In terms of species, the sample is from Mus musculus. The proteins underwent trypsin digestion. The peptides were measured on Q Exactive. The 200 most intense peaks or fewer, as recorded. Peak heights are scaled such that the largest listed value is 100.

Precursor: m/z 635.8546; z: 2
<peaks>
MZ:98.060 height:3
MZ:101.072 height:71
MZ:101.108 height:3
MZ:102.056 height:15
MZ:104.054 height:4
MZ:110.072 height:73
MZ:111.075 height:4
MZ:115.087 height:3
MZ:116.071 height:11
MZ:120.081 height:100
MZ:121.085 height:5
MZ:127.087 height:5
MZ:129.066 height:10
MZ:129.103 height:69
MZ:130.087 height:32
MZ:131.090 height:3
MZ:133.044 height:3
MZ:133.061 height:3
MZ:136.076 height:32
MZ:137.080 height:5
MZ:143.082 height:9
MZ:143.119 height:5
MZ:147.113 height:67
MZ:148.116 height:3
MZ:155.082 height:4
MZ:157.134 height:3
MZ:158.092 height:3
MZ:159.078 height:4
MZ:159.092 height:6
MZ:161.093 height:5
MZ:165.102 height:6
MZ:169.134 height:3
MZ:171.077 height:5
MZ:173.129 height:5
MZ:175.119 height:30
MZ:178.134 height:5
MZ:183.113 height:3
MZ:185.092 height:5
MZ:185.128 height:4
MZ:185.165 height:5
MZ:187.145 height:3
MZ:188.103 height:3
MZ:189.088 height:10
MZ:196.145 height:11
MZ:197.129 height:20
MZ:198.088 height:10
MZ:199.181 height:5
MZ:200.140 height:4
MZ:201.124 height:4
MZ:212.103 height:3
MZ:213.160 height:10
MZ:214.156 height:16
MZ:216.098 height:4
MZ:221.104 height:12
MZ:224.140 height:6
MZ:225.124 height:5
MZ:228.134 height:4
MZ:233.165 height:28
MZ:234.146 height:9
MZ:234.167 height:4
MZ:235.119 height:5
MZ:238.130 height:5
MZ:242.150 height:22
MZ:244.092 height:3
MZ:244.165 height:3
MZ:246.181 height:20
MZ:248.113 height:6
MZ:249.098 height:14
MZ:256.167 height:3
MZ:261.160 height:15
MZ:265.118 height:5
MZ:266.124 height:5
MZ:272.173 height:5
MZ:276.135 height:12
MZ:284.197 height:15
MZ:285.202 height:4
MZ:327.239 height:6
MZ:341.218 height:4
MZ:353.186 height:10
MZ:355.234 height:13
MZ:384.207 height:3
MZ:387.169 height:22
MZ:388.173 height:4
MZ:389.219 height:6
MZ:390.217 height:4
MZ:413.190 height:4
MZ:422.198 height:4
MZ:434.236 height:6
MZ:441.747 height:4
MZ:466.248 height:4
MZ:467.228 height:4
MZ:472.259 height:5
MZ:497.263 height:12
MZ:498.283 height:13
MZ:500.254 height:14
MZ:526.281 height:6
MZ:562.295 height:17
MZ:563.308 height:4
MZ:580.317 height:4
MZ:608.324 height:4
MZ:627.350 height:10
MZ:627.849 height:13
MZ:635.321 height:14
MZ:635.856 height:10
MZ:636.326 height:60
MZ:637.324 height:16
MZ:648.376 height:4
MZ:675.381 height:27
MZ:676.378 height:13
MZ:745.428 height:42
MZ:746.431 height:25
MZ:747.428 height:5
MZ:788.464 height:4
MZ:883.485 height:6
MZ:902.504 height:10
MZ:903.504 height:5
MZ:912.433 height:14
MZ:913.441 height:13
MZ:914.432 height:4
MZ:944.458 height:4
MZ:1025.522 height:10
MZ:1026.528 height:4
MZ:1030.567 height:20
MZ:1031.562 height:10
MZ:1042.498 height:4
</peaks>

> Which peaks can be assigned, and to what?
147.113 is y1+ +K | 246.181 is y2+ +V | 648.376 is y6+ | 745.428 is y7+ +P | 441.747 is y8++ +H | 261.160 is b2+ +LF | 389.219 is b3+ +Q | 526.281 is b4+ +H | 912.433 is b8+ | 1025.522 is b9+ +I | 129.103 is y1-H2O+ | 130.087 is y1-NH3+ | 497.263 is y9-NH3++ | 233.165 is a2+ | 498.283 is a4+ | 635.856 is prec++ | 284.197 is internal AIV | 387.169 is internal PSMA | 413.190 is internal FQH | 500.254 is internal PSMAI | 101.072 is imm. Q | 101.108 is imm. K | 104.054 is imm. M | 110.072 is imm. H | 120.081 is imm. F | 111.075 is imm. H isotope | 121.085 is imm. F isotope | 131.090 is y1-NH3+ isotope | 148.116 is y1+ isotope | 234.167 is a2+ isotope | 285.202 is internal AIV isotope | 388.173 is internal PSMA isotope | 746.431 is y7+ isotope | 747.428 is y7+ 2nd isotope | 913.441 is b8+ isotope | 1026.528 is b9+ isotope

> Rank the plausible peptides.
LFQHPSMAIVK - 99%

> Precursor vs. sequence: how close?
Theoretical m/z = 635.8525, thus error = +3.4 ppm.